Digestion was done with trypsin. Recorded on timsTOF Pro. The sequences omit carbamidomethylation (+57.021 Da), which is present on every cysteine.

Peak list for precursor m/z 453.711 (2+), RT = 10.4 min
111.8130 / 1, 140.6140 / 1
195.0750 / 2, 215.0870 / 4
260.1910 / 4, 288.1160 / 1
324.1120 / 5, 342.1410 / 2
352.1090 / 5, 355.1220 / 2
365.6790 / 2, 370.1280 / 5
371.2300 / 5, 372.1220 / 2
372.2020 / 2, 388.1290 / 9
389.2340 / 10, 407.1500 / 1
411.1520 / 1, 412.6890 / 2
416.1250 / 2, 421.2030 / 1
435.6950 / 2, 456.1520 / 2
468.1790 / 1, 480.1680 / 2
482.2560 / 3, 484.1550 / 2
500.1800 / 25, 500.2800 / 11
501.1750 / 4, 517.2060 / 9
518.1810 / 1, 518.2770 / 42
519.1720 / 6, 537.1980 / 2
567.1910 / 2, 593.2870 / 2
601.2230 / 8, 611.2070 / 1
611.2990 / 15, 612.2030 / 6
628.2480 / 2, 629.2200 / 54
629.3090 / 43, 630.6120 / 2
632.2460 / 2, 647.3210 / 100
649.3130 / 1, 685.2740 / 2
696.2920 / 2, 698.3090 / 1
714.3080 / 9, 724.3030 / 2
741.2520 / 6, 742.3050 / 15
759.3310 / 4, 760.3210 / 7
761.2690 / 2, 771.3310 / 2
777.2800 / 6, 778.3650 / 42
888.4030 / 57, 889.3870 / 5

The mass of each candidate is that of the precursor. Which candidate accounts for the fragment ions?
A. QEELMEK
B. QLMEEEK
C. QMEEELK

C, sequence QMEEELK. b and y ions matched to peaks: 3 for A, 2 for B and 5 for C.

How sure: 95%
Fragment matches: 260.1910 = y2+; 389.2340 = y3+; 518.2770 = y4+; 647.3210 = y5+; 778.3650 = y6+; 518.1810 = b4+; 760.3210 = b6+; 371.2300 = y3-H2O+; 500.2800 = y4-H2O+; 629.3090 = y5-H2O+; 372.1220 = b3-NH3+; 500.1800 = b4-H2O+; 501.1750 = b4-NH3+; 629.2200 = b5-H2O+; 742.3050 = b6-H2O+; 519.1720 = int MEEE